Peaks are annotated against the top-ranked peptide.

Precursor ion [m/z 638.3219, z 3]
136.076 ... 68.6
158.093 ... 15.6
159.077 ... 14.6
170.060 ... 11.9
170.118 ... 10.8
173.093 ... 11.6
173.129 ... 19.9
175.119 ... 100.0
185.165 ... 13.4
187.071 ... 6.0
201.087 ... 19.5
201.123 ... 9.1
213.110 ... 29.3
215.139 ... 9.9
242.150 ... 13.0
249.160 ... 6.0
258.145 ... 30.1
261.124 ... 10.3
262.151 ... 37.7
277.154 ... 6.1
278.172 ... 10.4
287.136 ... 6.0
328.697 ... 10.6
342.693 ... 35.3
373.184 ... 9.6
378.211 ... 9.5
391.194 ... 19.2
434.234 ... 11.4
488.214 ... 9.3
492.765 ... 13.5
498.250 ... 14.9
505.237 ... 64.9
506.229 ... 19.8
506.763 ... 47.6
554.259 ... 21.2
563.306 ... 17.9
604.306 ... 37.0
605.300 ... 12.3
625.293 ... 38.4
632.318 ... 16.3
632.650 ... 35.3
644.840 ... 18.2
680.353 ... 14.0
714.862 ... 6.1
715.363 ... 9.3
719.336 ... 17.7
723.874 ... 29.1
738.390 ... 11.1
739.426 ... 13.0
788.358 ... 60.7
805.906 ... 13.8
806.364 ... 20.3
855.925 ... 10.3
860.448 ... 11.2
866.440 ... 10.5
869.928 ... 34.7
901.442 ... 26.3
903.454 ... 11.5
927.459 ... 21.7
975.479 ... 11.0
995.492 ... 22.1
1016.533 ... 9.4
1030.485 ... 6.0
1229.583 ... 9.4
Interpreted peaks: 175.119 y1 | 554.259 y4 | 625.293 y5 | 788.358 y6 | 901.442 y7 | 1030.485 y8 | 1229.583 y10 | 278.172 b4^2+ | 342.693 b5^2+ | 378.211 b6^2+ | 506.763 b8^2+ | 563.306 b9^2+ | 644.840 b10^2+ | 680.353 b11^2+ | 723.874 b12^2+ | 869.928 b14^2+ | 158.093 y1-NH3 | 287.136 y2-NH3 | 738.390 b6-NH3 | 995.492 b8-NH3 | 498.250 b8-NH3^2+ | 714.862 b12-H2O^2+ | 715.363 b12-NH3^2+ | 632.318 parent-H2O^3+ | 632.650 parent-NH3^3+ | 159.077 internal AS | 173.093 internal EA-CO | 201.087 internal EA | 249.160 internal IY-CO | 277.154 internal IY | 136.076 immonium Y
Possible peptides:
* RLREEAQEIYASYER	0.99
Monoisotopic mass: 1911.9439 Da | Explained intensity: 57% | Cleavages seen: 10 of 14 | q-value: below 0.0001 | Species: Paracoccus denitrificans | Precursor neutral mass: 1911.944 Da

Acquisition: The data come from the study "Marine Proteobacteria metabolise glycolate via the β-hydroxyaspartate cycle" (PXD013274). This one is from Paracoccus denitrificans PD1222. Mid-exponential cells in minimal medium with succinate or glycolate; SDS lysis with heat and sonication, TCEP reduction, iodoacetamide alkylation, SP3 cleanup, trypsin digestion, C18 desalting; LC-MS/MS on Q Exactive. Protease for the digest: trypsin. MS instrument: Q Exactive.